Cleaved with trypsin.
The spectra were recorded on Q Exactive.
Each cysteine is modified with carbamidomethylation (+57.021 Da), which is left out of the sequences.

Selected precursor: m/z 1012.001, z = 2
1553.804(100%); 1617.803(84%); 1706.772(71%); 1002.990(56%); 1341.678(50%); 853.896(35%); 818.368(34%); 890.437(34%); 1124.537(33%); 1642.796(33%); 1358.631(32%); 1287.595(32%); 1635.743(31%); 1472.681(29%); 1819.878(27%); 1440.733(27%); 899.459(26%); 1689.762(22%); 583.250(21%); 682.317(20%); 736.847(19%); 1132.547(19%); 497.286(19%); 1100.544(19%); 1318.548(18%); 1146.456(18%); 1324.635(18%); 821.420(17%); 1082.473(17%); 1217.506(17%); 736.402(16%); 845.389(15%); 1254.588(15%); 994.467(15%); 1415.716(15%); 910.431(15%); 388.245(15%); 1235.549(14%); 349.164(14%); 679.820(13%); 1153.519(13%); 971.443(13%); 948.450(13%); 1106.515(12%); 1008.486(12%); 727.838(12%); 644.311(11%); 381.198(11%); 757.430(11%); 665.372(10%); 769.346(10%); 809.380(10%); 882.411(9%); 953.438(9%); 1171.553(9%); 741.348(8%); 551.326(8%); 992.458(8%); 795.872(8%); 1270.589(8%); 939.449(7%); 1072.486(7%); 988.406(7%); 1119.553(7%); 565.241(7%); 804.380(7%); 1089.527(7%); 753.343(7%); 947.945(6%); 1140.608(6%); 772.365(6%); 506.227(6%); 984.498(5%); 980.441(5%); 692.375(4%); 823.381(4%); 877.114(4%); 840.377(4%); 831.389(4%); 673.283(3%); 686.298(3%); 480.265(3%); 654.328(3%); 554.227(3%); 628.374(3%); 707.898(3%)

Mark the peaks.
| m/z | ion |
|---|---|
| 506.23 | b(9)^2+ |
| 551.33 | y(5) |
| 565.24 | b(5)-H2O |
| 583.25 | b(5) |
| 644.31 | b(11)^2+ |
| 665.37 | y(6) |
| 679.82 | b(12)^2+ |
| 682.32 | b(6) |
| 727.84 | b(13)-H2O^2+ |
| 736.40 | y(7) |
| 736.85 | b(13)^2+ |
| 741.35 | a(7) |
| 769.35 | b(7) |
| 809.38 | b(14)-H2O^2+ |
| 818.37 | b(14)^2+ |
| 845.39 | b(15)-NH3^2+ |
| 853.90 | b(15)^2+ |
| 890.44 | y(16)^2+ |
| 899.46 | y(8) |
| 910.43 | b(16)^2+ |
| 939.45 | y(17)-NH3^2+ |
| 947.95 | y(17)^2+ |
| 948.45 | y(17)^2+ isotope |
| 1002.99 | precursor-H2O^2+ |
| 1106.52 | b(10)-H2O |
| 1124.54 | b(10) |
| 1140.61 | y(10) |
| 1270.59 | b(11)-NH3 |
| 1287.60 | b(11) |
| 1324.64 | y(12)-NH3 |
| 1341.68 | y(12) |
| 1358.63 | b(12) |
| 1440.73 | y(13) |
| 1472.68 | b(13) |
| 1635.74 | b(14) |
| 1642.80 | y(15) |
| 1689.76 | b(15)-NH3 |
| 1706.77 | b(15) |
| 1819.88 | b(16) |

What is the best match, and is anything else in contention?
KDHSDVSNQLYANYAIGK, high

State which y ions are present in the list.
y5, y6, y7, y8, y10, y12, y13, y15, y16 and y17.

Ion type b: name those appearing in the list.
b5, b6, b7, b9, b10, b11, b12, b13, b14, b15 and b16.